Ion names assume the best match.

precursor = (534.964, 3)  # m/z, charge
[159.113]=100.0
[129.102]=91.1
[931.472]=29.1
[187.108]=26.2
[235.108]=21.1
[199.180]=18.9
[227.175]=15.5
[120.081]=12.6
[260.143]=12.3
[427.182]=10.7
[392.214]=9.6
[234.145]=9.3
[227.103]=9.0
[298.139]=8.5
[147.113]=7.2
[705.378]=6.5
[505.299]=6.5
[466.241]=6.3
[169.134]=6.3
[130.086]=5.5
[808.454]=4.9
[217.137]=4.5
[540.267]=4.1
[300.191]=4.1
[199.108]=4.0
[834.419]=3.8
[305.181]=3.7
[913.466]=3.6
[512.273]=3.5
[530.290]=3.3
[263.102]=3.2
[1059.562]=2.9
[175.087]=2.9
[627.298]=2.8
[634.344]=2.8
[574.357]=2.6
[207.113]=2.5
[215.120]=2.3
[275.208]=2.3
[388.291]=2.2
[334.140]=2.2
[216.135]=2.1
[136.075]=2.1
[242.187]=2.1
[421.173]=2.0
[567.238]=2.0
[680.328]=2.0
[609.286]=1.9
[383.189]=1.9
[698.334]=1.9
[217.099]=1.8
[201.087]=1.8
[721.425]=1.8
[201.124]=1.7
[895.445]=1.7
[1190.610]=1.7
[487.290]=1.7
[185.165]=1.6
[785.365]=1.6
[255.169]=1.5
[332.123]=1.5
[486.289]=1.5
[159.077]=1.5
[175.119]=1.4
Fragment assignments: y(1) at 147.113 | y(2) at 234.145 | y(3) at 305.181 | y(4) at 392.214 | y(5) at 505.299 | y(6) at 634.344 | y(7) at 705.378 | y(8) at 834.419 | y(9) at 931.472 | y(9)(2+) at 466.241 | y(10) at 1059.562 | y(10)(2+) at 530.290 | y(11) at 1190.610 | b(2) at 187.108 | b(3) at 300.191 | y(1)-H2O at 129.102 | y(1)-NH3 at 130.086 | y(2)-H2O at 216.135 | y(5)-H2O at 487.290 | y(9)-H2O at 913.466 | a(2) at 159.113 | internal SA at 159.077 | internal PE-CO at 199.108 | internal LL-CO at 199.180 | internal EA at 201.087 | internal LS at 201.124 | internal PE at 227.103 | internal LL at 227.175 | internal MK at 260.143 | internal PEA at 298.139 | internal PEAE at 427.182 | internal PEAEL at 540.267 | internal PEAELS at 627.298
Rank 1: SVLLMKPEAELSASK (0.99)
Modifications: none | Molecular formula: C70H123N17O23S | Intensity explained: 80% | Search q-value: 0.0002

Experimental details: Digestion was done with trypsin. The instrument was Q Exactive.